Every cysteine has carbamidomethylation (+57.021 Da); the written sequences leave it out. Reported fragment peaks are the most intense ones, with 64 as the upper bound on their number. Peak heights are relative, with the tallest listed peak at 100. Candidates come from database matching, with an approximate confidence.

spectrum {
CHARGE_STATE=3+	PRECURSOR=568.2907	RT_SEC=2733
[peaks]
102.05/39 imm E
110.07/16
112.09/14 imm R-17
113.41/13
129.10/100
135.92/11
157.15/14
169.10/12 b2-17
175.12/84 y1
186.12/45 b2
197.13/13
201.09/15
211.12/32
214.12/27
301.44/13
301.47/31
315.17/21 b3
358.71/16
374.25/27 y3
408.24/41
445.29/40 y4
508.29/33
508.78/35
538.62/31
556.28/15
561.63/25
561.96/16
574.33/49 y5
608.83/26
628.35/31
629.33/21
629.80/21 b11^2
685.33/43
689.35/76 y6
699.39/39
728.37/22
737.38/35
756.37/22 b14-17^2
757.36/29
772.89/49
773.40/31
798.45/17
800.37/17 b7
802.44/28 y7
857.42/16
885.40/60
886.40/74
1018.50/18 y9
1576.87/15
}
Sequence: GKEIQEDTLDEAAKR, 99%
Molecular formula: C70H119N21O28
Monoisotopic mass: 1701.8533 Da
Intensity explained: 34%
Bond coverage: 10 of 14
Neutral mass: 1701.850 Da

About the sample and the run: The sample material stems from Sus scrofa domesticus. The proteins had been digested by trypsin. Spectra were recorded on Q Exactive HF using HCD fragmentation.